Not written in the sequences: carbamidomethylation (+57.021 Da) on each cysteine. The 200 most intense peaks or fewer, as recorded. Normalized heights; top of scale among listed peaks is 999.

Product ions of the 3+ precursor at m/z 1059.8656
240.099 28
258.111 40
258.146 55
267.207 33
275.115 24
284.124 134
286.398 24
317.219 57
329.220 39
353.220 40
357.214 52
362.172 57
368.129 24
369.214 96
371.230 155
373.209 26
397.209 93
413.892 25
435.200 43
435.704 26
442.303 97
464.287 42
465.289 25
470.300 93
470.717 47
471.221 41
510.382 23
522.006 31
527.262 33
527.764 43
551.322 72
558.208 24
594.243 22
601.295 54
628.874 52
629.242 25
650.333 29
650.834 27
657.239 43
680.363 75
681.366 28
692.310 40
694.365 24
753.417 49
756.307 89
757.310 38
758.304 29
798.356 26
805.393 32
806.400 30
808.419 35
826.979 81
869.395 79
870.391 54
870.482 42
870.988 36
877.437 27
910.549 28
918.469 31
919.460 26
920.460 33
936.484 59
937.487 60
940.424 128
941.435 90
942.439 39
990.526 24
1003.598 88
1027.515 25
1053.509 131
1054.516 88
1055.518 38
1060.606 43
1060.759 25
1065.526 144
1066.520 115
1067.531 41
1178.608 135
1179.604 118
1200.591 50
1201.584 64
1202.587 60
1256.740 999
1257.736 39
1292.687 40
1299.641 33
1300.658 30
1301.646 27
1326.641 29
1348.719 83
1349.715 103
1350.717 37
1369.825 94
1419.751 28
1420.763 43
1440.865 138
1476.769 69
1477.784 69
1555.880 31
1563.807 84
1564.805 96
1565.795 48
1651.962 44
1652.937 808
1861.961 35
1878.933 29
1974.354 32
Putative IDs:
#1 AAM[Oxidation]M[Oxidation]GYVLALFVDSLSGAGLIEQQESFLGK [99%]
Mods: oxidation on M3 and oxidation on M4
Chemical formula: C142H225N33O45S2
Calculated mass: 3176.5774 Da
Error: -0.8 ppm
Share of listed intensity explained: 39%
Order taken from the database: A1-Y6, D13-L15, G19-L20, L28-K30
Assignments: 317.219 -> y3 +LGK | 464.287 -> y4 +F | 551.322 -> y5 +S | 680.363 -> y6 +E | 808.419 -> y7 +Q | 936.484 -> y8 +Q | 1065.526 -> y9 +E | 1178.608 -> y10 +I | 1348.719 -> y12 +GL | 1419.751 -> y13 +A | 1476.769 -> y14 +G | 1563.807 -> y15 +S | 1878.933 -> y18 +DSL | 657.239 -> b6 | 756.307 -> b7 +V | 869.395 -> b8 +L | 940.424 -> b9 +A | 1053.509 -> b10 +L | 1200.591 -> b11 +F | 1299.641 -> b12 +V | 918.469 -> y8-H2O | 919.460 -> y8-NH3 | 692.310 -> b7-CH4SO | 805.393 -> b8-CH4SO | 629.242 -> a6 | 258.146 -> internal-LSG | 362.172 -> internal-FVD | 368.129 -> internal-M[Oxidation]GY | 465.289 -> y4 isotope | 681.366 -> y6 isotope | 757.310 -> b7 isotope | 806.400 -> b8-CH4SO isotope | 870.391 -> b8 isotope | 937.487 -> y8 isotope | 941.435 -> b9 isotope | 942.439 -> b9 2nd isotope | 1054.516 -> b10 isotope | 1055.518 -> b10 2nd isotope | 1066.520 -> y9 isotope | 1067.531 -> y9 2nd isotope | 1179.604 -> y10 isotope | 1349.715 -> y12 isotope | 1350.717 -> y12 2nd isotope | 1420.763 -> y13 isotope | 1477.784 -> y14 isotope | 1564.805 -> y15 isotope | 1565.795 -> y15 2nd isotope

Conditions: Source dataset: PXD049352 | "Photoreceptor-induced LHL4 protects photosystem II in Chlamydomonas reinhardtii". The sample was taken from Chlamydomonas reinhardtii. Cleavage enzyme: trypsin. MS instrument: Orbitrap Exploris 480.